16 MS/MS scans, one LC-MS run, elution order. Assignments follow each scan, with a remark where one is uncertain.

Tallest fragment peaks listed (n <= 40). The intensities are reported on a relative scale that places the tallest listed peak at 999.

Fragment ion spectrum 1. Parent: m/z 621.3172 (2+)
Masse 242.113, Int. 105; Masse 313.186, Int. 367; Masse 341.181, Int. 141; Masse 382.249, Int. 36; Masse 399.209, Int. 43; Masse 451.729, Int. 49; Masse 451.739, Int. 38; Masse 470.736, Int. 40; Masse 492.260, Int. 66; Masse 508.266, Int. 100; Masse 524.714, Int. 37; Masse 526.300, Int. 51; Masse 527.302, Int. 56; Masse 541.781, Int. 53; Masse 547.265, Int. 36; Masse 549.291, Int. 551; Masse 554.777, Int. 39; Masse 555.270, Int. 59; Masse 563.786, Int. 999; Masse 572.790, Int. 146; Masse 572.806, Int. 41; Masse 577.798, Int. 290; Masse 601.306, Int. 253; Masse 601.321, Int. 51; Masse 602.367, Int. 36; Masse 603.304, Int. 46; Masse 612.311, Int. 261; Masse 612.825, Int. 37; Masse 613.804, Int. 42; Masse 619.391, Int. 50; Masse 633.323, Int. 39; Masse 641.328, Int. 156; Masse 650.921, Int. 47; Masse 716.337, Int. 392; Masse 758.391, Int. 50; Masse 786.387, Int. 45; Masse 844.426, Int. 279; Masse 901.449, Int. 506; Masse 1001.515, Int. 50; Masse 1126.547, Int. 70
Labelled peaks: 563.786 = b12++, 549.291 = y11++, 901.449 = y9+, 716.337 = y7+, 313.186 = a4+, 577.798 = y12++, 844.426 = y8+, 612.311 = precursor-H2O++, 601.306 = y6+, 641.328 = b7+, 341.181 = b4+, 242.113 = b3+, 1126.547 = b12+, 555.270 = b12-NH3++, 526.300 = b6+, 554.777 = b12-H2O++
Potential peptides:
- SGPVGKDGRSGQP [0.99]
Mods: none | Precursor error: +3.1 ppm | Neutral mass: 1240.620 Da

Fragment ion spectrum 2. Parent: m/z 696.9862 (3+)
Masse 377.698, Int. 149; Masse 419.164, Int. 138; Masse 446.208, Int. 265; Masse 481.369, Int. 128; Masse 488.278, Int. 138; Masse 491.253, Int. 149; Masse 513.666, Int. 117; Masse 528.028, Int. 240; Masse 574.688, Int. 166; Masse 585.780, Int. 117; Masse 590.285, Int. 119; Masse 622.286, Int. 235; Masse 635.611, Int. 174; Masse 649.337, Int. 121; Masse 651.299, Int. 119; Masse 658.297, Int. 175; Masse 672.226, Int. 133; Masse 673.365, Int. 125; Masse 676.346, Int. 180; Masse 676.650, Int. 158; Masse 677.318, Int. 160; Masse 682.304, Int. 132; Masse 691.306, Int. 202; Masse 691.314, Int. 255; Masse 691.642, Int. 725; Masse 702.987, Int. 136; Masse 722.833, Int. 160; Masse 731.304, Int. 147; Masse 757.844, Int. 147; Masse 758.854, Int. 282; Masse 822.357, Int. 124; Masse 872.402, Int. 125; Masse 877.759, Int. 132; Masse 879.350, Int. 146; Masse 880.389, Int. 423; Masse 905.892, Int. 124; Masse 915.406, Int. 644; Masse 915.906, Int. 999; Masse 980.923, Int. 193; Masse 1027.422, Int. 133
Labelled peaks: 915.906 = y17++ M+1, 915.406 = y17++, 446.208 = b4+, 691.306 = precursor-NH3+++, 980.923 = y18++, 677.318 = y6+, 491.253 = y4+, 757.844 = y14++, 822.357 = y15++, 585.780 = y10++
Potential peptides:
- KMADEAGSEAHREGETRNT [0.90]
Mods: none | Precursor error: +3.7 ppm | Neutral mass: 2087.937 Da

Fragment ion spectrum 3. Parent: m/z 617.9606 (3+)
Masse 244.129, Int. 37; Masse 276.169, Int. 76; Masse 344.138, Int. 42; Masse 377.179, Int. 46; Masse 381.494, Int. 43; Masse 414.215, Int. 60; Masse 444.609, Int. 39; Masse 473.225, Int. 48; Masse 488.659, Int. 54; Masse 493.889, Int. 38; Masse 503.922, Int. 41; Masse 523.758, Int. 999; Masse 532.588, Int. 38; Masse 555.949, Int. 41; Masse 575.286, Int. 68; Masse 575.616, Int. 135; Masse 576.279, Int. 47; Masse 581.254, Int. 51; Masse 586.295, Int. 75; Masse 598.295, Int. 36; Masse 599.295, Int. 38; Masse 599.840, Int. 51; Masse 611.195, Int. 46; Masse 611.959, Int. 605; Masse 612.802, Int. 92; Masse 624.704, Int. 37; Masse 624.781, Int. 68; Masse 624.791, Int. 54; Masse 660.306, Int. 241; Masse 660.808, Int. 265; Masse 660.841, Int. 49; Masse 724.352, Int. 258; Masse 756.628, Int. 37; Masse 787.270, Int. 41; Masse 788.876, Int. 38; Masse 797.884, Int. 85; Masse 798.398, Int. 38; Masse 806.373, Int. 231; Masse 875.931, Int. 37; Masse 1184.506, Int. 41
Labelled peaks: 523.758 = y8++, 611.959 = precursor-H2O+++, 660.808 = y11++ M+1, 724.352 = y12++, 660.306 = y11++, 806.373 = b8+, 797.884 = y13++, 276.169 = int. FK, 586.295 = b6-H2O+, 624.781 = y10++, 788.876 = y13-H2O++
Potential peptides:
- EGAFKASDQREMTPER [0.90]
Mods: none | Precursor error: +1.0 ppm | Neutral mass: 1850.860 Da

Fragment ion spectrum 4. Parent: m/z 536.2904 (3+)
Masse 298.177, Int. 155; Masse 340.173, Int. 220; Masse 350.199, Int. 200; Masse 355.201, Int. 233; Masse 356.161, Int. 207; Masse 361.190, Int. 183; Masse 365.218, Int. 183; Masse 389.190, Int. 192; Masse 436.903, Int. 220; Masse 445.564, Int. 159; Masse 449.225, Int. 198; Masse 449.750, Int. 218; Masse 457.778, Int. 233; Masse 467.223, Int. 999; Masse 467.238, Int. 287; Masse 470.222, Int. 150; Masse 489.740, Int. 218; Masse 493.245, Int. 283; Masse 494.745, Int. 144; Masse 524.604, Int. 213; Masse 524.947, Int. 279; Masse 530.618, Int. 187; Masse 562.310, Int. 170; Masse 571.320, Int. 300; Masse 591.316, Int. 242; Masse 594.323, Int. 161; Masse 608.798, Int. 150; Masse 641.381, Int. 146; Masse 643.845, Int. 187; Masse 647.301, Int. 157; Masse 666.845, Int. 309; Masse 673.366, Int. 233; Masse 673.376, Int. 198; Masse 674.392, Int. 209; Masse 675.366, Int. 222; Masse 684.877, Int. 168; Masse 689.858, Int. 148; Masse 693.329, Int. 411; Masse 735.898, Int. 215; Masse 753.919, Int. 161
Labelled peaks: 467.223 = b4+, 693.329 = b6+, 666.845 = b13++, 457.778 = y9++, 673.366 = y7+, 530.618 = precursor-NH3+++, 562.310 = y11-NH3++, 684.877 = y13++, 470.222 = int. DPEK, 608.798 = b12-NH3++
Potential peptides:
- HTLDPEKLGQGGVQK [0.90]
Mods: none | Precursor error: +1.2 ppm | Neutral mass: 1605.849 Da

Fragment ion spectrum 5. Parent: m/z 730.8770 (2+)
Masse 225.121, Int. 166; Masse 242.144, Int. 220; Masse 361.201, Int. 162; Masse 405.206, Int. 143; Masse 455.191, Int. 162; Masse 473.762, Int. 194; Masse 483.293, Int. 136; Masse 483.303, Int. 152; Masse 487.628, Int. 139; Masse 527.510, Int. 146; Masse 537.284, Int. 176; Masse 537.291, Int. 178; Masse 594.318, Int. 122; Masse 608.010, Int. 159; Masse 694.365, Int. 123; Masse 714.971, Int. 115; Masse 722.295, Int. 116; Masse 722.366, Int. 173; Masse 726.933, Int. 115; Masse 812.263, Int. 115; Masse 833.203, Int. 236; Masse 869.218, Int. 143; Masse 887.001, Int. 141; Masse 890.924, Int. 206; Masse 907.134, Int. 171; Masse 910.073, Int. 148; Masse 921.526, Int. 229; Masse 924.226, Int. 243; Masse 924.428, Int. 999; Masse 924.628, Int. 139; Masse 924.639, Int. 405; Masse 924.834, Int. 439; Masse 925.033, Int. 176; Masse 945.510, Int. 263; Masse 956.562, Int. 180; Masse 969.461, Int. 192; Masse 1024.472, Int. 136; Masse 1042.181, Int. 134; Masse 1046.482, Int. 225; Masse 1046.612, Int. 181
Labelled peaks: 945.510 = y10+, 537.291 = y11++, 722.366 = precursor-NH3++, 594.318 = b11++
Potential peptides:
- [Gln->pyro-Glu]-QYLQSGSVRKGPTG [0.60]
- something unlisted [0.40]
Neutral mass: 1459.739 Da

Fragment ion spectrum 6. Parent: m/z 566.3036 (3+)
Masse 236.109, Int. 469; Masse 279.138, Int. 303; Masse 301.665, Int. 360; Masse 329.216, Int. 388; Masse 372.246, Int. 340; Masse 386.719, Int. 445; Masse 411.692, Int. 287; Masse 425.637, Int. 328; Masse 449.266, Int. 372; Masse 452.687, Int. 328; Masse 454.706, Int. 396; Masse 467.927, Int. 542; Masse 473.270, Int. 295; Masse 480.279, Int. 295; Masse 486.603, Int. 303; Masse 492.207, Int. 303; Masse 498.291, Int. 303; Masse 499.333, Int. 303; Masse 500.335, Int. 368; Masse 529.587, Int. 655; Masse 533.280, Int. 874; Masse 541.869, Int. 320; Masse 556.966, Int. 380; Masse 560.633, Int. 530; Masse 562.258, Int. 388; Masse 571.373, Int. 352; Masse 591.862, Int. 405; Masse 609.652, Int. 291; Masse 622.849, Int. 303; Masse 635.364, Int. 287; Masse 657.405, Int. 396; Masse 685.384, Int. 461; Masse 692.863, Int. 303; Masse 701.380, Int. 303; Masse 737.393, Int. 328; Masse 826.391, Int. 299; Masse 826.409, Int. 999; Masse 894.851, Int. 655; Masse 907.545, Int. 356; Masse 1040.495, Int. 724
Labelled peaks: 826.409 = b8+, 1040.495 = b10+, 560.633 = precursor-NH3+++, 386.719 = y7++, 657.405 = y6+, 279.138 = b3-NH3+, 499.333 = y4+, 692.863 = y13-NH3++, 701.380 = y13++
Potential peptides:
- [Gln->pyro-Glu]-QLAGTRESVDSAKPRV [0.90]
Mods: cyclisation to pyroglutamate on the N-terminus | Precursor error: -0.8 ppm | Neutral mass: 1695.889 Da

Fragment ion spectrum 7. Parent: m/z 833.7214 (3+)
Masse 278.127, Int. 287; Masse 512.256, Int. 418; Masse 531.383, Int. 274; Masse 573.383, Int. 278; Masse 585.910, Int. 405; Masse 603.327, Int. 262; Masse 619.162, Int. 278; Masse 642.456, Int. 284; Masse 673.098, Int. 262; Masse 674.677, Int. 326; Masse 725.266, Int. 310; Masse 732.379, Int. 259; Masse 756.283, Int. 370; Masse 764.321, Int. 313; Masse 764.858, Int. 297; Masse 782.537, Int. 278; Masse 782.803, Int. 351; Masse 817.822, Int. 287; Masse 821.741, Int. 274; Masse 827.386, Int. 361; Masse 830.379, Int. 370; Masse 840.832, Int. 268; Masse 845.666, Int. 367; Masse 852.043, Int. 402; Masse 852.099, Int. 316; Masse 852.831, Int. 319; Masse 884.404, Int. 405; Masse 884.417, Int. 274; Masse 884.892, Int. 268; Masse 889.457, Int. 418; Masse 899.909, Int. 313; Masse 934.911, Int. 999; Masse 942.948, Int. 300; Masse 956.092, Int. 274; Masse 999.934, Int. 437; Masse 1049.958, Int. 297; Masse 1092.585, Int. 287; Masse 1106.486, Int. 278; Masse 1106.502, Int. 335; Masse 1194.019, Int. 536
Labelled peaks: 934.911 = y18++, 884.404 = y17++, 1106.502 = y21++, 1049.958 = y20++, 732.379 = b7+
Potential peptides:
- LSSLTETIEGADAEDGHSPGEQQK [0.60]
- something unlisted [0.40]
Neutral mass: 2498.142 Da

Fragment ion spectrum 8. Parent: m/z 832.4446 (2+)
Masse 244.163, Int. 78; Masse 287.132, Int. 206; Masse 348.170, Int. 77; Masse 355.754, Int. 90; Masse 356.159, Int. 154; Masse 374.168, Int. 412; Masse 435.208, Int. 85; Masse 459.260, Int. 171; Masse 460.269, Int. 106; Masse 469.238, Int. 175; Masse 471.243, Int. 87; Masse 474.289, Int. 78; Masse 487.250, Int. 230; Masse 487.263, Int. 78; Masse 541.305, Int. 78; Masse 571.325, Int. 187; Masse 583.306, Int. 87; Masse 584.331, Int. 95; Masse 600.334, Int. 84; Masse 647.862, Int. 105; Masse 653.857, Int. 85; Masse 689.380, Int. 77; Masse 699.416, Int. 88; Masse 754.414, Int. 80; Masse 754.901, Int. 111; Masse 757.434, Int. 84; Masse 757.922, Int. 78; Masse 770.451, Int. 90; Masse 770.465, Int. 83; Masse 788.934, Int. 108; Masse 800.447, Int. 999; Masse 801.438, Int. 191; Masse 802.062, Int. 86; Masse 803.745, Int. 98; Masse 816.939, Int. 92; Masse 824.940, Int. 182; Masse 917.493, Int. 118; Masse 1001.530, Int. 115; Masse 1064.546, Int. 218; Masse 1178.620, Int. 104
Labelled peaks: 800.447 = precursor-CH4SO++, 374.168 = b4+, 487.250 = b5+, 1064.546 = y9+, 287.132 = b3+, 571.325 = y5+, 469.238 = b5-H2O+, 356.159 = b4-H2O+, 917.493 = y8+, 788.934 = y14++, 770.451 = y7+, 699.416 = y6+, 583.306 = b6-NH3+, 653.857 = b12++, 600.334 = b6+, 244.163 = y2+, 689.380 = y12++
Potential peptides:
- SAQSILFM[Oxidation]AKVNNPK [0.99]
Mods: oxidation on M8 | Precursor error: -1.0 ppm | Neutral mass: 1662.875 Da

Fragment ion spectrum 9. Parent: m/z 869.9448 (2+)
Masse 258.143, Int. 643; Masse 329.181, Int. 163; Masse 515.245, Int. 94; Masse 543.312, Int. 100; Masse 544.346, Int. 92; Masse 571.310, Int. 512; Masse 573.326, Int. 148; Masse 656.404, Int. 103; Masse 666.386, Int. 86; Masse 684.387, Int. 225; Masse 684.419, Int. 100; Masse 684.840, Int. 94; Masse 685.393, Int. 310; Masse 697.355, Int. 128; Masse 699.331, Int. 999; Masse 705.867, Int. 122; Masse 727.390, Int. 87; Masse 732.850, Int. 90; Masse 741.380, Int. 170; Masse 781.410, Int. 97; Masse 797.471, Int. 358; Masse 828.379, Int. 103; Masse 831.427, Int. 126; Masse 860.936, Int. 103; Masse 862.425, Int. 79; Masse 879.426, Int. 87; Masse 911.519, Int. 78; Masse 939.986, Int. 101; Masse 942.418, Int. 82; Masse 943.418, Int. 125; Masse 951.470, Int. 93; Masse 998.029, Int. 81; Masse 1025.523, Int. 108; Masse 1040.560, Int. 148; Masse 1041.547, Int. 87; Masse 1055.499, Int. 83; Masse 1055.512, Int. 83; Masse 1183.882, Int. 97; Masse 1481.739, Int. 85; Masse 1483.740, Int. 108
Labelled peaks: 699.331 = y8+, 258.143 = y3+, 571.310 = b5+, 797.471 = b7+, 684.387 = b6+, 741.380 = b14++, 329.181 = y4+, 1040.560 = b9+, 697.355 = b13-NH3++, 705.867 = b13++, 828.379 = y9+, 860.936 = precursor-H2O++, 543.312 = a5+, 515.245 = y6+, 666.386 = b6-H2O+, 1481.739 = b14+, 1055.499 = y11+, 942.418 = y10+, 911.519 = b8+
Potential peptides:
- IKDDVILNEPSADAPAA [0.99]
Mods: none | Precursor error: -2.0 ppm | Neutral mass: 1737.875 Da

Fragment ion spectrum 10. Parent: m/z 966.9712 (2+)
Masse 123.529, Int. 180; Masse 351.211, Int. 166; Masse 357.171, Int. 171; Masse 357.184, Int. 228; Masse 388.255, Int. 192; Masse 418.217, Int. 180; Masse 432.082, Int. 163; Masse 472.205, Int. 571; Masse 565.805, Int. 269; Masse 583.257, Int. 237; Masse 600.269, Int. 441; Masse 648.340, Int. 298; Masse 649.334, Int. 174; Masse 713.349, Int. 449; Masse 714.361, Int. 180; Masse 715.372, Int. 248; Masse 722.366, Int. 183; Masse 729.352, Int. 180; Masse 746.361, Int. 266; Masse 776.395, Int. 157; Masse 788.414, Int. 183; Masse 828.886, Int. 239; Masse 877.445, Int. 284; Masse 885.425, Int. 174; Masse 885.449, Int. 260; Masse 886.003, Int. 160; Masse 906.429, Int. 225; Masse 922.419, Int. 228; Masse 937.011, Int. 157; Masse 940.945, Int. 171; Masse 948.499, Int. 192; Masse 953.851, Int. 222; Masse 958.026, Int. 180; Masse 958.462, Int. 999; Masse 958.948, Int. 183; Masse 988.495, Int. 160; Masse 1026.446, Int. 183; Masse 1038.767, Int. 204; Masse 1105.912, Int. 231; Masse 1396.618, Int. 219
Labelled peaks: 958.462 = precursor-NH3++, 472.205 = b4+, 713.349 = b6+, 600.269 = b5+, 648.340 = y5+, 877.445 = y7+, 828.886 = b14-NH3++, 1396.618 = b12-H2O+, 388.255 = y3+, 722.366 = y12-H2O++, 885.425 = b15-NH3++, 776.395 = y6+
Potential peptides:
- DLQDQINTQTQEMKLQ [0.99]
Mods: none | Precursor error: +1.0 ppm | Neutral mass: 1931.928 Da

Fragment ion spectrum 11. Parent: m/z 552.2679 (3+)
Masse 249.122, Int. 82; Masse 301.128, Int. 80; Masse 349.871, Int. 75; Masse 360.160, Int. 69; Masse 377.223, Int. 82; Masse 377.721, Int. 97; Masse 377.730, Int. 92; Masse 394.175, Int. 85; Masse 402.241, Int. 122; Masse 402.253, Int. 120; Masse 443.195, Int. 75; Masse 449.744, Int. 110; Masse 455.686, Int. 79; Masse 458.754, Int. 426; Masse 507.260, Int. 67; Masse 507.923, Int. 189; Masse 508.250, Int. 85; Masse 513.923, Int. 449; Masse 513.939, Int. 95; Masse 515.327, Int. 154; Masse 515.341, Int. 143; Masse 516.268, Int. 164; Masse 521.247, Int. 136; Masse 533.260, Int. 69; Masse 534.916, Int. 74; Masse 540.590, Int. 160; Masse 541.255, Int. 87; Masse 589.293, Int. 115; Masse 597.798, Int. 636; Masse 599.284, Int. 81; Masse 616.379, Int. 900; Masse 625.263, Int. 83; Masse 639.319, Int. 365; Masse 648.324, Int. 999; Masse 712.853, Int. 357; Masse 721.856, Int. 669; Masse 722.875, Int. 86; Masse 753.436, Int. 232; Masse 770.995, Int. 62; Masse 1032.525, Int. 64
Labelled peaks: 648.324 = y11++, 616.379 = y6+, 721.856 = y12++, 597.798 = y10++, 513.923 = y13+++, 458.754 = y8++, 639.319 = y11-H2O++, 712.853 = y12-H2O++, 753.436 = y7+, 516.268 = y9++, 515.327 = y5+, 402.241 = y4+, 589.293 = y10-NH3++, 449.744 = y8-H2O++, 249.122 = int. FT, 377.223 = y7++, 301.128 = int. YH, 443.195 = b4-H2O+, 360.160 = b3+, 507.260 = y9-H2O++
Potential peptides:
- DPFTYDYHTLRIGG [0.99]
Mods: none | Precursor error: +1.9 ppm | Neutral mass: 1653.782 Da

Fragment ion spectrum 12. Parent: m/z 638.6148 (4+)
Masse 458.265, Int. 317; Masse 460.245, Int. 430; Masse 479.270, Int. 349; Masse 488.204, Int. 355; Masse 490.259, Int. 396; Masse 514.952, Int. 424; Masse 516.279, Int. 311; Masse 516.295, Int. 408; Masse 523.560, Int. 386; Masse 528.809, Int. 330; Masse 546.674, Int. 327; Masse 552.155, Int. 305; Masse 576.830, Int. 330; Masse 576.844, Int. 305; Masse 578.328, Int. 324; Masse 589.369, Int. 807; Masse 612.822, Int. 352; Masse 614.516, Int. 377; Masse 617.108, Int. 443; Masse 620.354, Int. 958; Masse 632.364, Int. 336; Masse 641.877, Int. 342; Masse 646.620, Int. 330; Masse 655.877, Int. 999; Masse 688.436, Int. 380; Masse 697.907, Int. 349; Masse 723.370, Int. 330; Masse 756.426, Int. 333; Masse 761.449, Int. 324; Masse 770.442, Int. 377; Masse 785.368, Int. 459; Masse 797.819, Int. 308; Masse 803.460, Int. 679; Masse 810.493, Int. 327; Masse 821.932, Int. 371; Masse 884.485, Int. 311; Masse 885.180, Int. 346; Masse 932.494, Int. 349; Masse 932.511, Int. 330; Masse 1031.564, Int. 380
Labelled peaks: 655.877 = b12++, 620.354 = b11++, 589.369 = y5+, 803.460 = y7+, 516.295 = y9++, 688.436 = y6+, 1031.564 = y9+, 770.442 = y14++, 756.426 = b7+, 932.511 = y8+, 810.493 = b15++, 761.449 = y14-H2O++, 884.485 = b8+
Potential peptides:
- SAKIDQLQKNLAPLVEDVQSKVK [0.90]
Mods: none | Precursor error: -3.1 ppm | Neutral mass: 2550.430 Da

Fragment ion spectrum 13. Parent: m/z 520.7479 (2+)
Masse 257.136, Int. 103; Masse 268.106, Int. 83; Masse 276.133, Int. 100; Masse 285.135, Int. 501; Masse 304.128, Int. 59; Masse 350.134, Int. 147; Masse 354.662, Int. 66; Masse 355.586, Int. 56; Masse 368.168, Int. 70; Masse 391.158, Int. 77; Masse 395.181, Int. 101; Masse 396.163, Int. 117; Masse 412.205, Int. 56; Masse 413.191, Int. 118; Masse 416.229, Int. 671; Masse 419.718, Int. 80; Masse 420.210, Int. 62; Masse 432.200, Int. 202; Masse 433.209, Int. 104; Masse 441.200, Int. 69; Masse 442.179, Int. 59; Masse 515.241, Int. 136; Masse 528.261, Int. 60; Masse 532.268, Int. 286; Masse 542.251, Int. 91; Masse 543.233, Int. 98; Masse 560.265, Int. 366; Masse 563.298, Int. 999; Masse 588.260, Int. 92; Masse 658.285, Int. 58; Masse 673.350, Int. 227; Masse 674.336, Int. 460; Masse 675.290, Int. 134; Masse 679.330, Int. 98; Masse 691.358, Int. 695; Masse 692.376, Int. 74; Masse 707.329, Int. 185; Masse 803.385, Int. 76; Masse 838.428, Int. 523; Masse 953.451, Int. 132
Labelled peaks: 563.298 = y4+, 691.358 = y5+, 416.229 = y3+, 838.428 = y6+, 285.135 = int. FH, 674.336 = y5-NH3+, 560.265 = int. FQFH, 432.200 = int. FHF, 350.134 = b3+, 953.451 = y7+, 413.191 = int. QFH, 276.133 = int. FQ, 419.718 = y6++
Potential peptides:
- SDFQFHFL [0.99]
Mods: none | Precursor error: +4.7 ppm | Neutral mass: 1039.481 Da

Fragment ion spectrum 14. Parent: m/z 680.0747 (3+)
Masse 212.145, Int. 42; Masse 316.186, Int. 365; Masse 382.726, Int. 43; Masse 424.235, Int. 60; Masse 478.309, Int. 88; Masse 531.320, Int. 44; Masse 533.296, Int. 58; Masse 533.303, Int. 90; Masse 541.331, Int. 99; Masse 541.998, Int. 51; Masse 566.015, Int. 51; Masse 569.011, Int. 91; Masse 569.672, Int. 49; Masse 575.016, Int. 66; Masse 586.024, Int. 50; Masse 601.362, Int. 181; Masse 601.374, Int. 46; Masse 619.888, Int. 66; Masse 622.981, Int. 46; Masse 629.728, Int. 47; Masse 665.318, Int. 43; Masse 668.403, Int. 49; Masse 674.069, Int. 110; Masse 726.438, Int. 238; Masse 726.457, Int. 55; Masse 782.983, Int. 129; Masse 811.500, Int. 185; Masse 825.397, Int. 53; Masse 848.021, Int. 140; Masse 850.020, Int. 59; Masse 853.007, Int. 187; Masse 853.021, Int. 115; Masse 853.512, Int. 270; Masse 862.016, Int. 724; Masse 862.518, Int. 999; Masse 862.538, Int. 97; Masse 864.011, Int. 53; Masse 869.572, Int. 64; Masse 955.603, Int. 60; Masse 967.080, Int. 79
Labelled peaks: 862.518 = b16++ M+1, 862.016 = b16++, 316.186 = y3+, 853.512 = b16-NH3++, 726.438 = b13++, 853.007 = b16-H2O++, 811.500 = b15++, 782.983 = b14++, 674.069 = precursor-H2O+++, 478.309 = b8++, 967.080 = b18++, 619.888 = b11++, 955.603 = b8+
Potential peptides:
- KPRLLLFSPSVVNLGTPLS [0.90]
Mods: none | Precursor error: +1.8 ppm | Neutral mass: 2037.202 Da

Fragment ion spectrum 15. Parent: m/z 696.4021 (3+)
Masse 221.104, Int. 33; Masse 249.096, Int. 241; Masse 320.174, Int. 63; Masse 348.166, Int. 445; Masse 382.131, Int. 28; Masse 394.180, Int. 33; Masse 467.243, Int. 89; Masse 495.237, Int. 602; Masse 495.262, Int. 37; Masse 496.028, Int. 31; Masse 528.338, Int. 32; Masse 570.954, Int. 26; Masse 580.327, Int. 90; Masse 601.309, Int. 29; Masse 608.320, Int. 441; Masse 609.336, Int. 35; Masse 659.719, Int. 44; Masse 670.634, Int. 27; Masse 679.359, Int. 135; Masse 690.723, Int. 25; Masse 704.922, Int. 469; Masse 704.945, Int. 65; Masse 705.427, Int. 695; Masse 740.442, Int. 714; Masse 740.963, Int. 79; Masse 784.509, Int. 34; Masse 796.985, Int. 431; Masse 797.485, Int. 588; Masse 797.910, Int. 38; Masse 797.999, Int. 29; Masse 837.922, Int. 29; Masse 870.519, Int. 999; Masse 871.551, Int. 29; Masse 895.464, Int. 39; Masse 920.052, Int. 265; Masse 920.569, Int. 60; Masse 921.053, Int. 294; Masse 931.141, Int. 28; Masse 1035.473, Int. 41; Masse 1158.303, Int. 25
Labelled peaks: 870.519 = y15++, 740.442 = y13++, 705.427 = y12++ M+1, 495.237 = b4+, 797.485 = y14++ M+1, 704.922 = y12++, 348.166 = b3+, 608.320 = b5+, 796.985 = y14++, 920.052 = y16++, 249.096 = b2+, 679.359 = b6+, 580.327 = a5+, 467.243 = a4+, 320.174 = a3+, 784.509 = y6+, 221.104 = a2+, 528.338 = y9++, 871.551 = y7+, 690.723 = precursor-NH3+++
Potential peptides:
- [Gln->pyro-Glu]-QHVFLAPQQALSLLQRVR [0.90]
Mods: cyclisation to pyroglutamate on the N-terminus | Precursor error: +2.2 ppm | Neutral mass: 2086.184 Da

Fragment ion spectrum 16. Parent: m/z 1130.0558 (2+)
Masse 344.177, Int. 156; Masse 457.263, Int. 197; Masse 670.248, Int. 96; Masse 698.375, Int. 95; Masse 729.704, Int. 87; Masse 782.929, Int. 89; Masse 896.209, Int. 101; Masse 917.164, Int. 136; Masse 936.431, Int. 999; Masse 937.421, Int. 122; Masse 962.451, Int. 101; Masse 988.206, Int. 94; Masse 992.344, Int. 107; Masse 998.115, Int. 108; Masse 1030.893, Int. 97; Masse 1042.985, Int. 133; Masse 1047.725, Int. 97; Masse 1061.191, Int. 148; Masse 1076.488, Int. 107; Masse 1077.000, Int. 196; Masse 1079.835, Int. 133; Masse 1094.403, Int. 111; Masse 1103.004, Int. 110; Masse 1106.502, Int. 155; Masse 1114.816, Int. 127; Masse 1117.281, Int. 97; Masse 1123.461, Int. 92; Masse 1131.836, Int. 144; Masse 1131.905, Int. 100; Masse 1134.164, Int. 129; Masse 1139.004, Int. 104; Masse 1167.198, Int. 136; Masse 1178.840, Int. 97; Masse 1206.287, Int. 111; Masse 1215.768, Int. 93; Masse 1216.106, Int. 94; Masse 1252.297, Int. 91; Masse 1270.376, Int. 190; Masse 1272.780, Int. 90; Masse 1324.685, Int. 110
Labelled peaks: 936.431 = y9+, 457.263 = b4+, 344.177 = b3+, 698.375 = b7+
Potential peptides:
- TLEIPGSSDPNIVPDGDFSSLV [0.60]
- something unlisted [0.40]
Neutral mass: 2258.097 Da

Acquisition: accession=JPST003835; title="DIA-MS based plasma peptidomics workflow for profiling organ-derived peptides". Sample source (organism): Mus musculus. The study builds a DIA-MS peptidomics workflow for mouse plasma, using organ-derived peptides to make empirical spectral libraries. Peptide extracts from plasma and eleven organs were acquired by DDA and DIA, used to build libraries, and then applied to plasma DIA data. Sample details: material: plasma; extract: endogenous peptide extract. Enzyme field: none; sample not digested. The instrument was timsTOF HT.